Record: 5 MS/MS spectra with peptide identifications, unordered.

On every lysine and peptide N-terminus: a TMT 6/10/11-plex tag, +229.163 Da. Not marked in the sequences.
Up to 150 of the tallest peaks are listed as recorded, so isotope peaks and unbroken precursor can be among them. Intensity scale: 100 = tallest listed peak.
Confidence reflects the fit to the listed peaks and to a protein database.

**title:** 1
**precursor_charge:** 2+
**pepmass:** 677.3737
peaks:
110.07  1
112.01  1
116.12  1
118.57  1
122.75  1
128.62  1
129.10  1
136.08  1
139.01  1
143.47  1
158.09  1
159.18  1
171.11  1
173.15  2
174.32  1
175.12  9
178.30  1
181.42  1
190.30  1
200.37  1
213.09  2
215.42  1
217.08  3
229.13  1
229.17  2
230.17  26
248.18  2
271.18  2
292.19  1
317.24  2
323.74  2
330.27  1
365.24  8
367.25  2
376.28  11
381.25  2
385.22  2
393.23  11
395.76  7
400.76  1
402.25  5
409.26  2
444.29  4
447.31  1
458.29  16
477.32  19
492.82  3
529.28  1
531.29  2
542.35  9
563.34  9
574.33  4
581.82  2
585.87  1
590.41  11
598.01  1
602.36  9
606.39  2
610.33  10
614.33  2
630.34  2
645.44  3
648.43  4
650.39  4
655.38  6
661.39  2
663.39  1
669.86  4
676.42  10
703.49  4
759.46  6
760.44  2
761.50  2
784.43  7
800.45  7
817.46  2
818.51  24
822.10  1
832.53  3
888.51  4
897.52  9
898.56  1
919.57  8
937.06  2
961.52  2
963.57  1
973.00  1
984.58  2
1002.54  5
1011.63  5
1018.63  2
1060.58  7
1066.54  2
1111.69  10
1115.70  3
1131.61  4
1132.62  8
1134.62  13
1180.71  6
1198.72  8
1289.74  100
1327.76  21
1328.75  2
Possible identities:
- YLGLM[+15.9949]ENLR (good)
Chemical formula: C57[13C]4H101N14[15N]O17S | Theoretical neutral mass: 1352.7325 Da | Backbone bonds with an ion: 6 of 8 | Precursor neutral mass: 1352.733 Da
Identified fragments: 175.12 -> y1; 402.25 -> y3; 531.29 -> y4; 961.52 -> y8; 393.23 -> b1; 563.34 -> b3; 1066.54 -> b7; 158.09 -> y1-NH3; 271.18 -> y2-NH3; 385.22 -> y3-NH3; 614.33 -> y5-CH4SO; 784.43 -> y7-CH4SO; 897.52 -> y8-CH4SO; 759.46 -> b5-CH4SO; 888.51 -> b6-CH4SO; 1002.54 -> b7-CH4SO; 365.24 -> a1; 136.08 -> immonium Y; 230.17 -> tag ion

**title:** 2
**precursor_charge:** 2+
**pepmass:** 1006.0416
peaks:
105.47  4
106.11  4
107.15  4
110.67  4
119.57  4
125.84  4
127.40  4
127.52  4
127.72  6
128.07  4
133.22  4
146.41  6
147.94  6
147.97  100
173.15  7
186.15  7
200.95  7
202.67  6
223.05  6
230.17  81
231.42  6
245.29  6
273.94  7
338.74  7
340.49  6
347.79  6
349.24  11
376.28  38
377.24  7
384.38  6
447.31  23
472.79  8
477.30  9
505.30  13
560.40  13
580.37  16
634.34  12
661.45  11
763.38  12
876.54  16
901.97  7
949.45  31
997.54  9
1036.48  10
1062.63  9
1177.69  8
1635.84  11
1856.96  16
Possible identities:
- FQEEADSVSQTLAK (firm)
Chemical formula: C82[13C]8H145N19[15N]2O30 | Theoretical neutral mass: 2010.0675 Da | Backbone bonds with an ion: 11 of 13 | Protein: Envoplakin (EVPL, A0A8P0SAJ2) | Protein positions: 377-390 | Species: Canis lupus | Precursor neutral mass: 2010.069 Da
Identified fragments: 376.28 -> y1; 447.31 -> y2; 560.40 -> y3; 661.45 -> y4; 876.54 -> y6; 1062.63 -> y8; 377.24 -> b1; 505.30 -> b2; 634.34 -> b3; 763.38 -> b4; 949.45 -> b6; 1036.48 -> b7; 1635.84 -> b13; 349.24 -> a1; 477.30 -> a2; 997.54 -> parent-NH3 2+; 230.17 -> tag ion

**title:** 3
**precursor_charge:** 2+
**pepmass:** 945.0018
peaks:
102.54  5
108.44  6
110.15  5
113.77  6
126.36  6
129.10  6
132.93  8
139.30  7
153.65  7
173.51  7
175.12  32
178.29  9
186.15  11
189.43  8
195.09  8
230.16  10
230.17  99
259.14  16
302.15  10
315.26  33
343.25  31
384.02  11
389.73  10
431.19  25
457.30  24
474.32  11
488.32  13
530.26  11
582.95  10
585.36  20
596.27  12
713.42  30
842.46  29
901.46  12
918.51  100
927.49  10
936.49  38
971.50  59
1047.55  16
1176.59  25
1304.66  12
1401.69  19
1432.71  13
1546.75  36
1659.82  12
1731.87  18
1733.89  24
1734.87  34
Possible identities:
- INQQEEPGFEVITR (firm)
Chemical formula: C80[13C]4H134N21[15N]O27 | Theoretical neutral mass: 1887.9893 Da | Backbone bonds with an ion: 8 of 13 | Protein: TBC1 domain family member 15 (TBC1D15, A0A8C0MBQ4) | Protein positions: 289-302 | Species: Canis lupus | Precursor neutral mass: 1887.989 Da
Identified fragments: 175.12 -> y1; 488.32 -> y4; 918.51 -> y8; 1047.55 -> y9; 1176.59 -> y10; 1304.66 -> y11; 1432.71 -> y12; 1546.75 -> y13; 343.25 -> b1; 457.30 -> b2; 585.36 -> b3; 713.42 -> b4; 842.46 -> b5; 971.50 -> b6; 1401.69 -> b10; 259.14 -> y2-NH3; 315.26 -> a1; 936.49 -> parent-NH3 2+; 302.15 -> int(PGF); 431.19 -> int(EPGF); 530.26 -> int(PGFEV); 230.17 -> tag ion

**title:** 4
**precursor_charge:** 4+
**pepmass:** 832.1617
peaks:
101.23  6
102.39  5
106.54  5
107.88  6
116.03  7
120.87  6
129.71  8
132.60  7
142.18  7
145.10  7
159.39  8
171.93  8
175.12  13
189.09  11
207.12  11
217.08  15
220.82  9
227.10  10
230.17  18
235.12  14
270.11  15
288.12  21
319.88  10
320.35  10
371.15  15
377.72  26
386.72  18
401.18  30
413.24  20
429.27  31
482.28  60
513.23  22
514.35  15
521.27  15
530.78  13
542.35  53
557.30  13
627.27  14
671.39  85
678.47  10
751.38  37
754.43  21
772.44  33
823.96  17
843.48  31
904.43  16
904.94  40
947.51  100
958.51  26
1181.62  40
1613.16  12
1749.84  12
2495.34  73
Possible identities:
- AAGLETADTATSEAPESQANPHPVPGDGLHR (good)
Chemical formula: C137[13C]4H222N41[15N]O51 | Theoretical neutral mass: 3324.6174 Da | Backbone bonds with an ion: 11 of 30 | Protein: Target of EGR1 protein 1 (TOE1, A0A8P0PIZ8) | Protein positions: 455-485 | Species: Canis lupus | Precursor neutral mass: 3324.618 Da
Identified fragments: 175.12 -> y1; 482.28 -> y4; 751.38 -> y7; 947.51 -> y9; 1181.62 -> y11; 429.27 -> b3; 542.35 -> b4; 671.39 -> b5; 772.44 -> b6; 843.48 -> b7; 958.51 -> b8; 754.43 -> b6-H2O; 514.35 -> a4; 189.09 -> int(TS); 207.12 -> int(PH-CO); 217.08 -> int(DT); 227.10 -> int(PE); 235.12 -> int(PH); 270.11 -> int(PGD); 288.12 -> int(TAD); 513.23 -> int(PESQA); 627.27 -> int(PESQAN); 230.17 -> tag ion

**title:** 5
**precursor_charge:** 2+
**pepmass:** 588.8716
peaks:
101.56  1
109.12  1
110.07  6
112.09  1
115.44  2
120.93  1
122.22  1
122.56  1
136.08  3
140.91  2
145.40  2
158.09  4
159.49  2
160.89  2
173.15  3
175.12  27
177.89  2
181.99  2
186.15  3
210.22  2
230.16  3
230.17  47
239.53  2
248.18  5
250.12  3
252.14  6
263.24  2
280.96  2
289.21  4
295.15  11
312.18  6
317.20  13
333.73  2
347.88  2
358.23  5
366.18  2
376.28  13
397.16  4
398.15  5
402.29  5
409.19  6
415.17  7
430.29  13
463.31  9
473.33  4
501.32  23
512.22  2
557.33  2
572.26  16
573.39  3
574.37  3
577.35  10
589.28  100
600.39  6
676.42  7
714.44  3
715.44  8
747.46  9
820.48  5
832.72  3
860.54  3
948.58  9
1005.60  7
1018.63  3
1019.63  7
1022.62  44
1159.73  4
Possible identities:
- SLAVNSK (firm)
Chemical formula: C46[13C]8H95N11[15N]2O15 | Theoretical neutral mass: 1175.7280 Da | Backbone bonds with an ion: 6 of 6 | Protein: CCAAT/enhancer-binding protein zeta (CEBPZ, A0A8C0Z613) | Protein positions: 791-797 | Species: Canis lupus | Precursor neutral mass: 1175.729 Da
Identified fragments: 376.28 -> y1; 463.31 -> y2; 577.35 -> y3; 676.42 -> y4; 747.46 -> y5; 860.54 -> y6; 317.20 -> b1; 430.29 -> b2; 501.32 -> b3; 600.39 -> b4; 714.44 -> b5; 289.21 -> a1; 402.29 -> a2; 473.33 -> a3; 230.17 -> tag ion

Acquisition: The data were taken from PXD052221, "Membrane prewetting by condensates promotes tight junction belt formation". Derived from Canis lupus familiaris. Time-resolved APEX2 proximity proteomics of ZO-1 in MDCK-II cells after a calcium switch, to follow how tight junction composition changes during belt assembly. Samples are compared with the calcium-depleted state (time zero) using TMT10plex labelling. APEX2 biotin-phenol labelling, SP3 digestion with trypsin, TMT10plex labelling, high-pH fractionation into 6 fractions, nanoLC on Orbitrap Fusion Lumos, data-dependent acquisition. For digestion, trypsin was used. What were the spectra measured on? Orbitrap Fusion Lumos.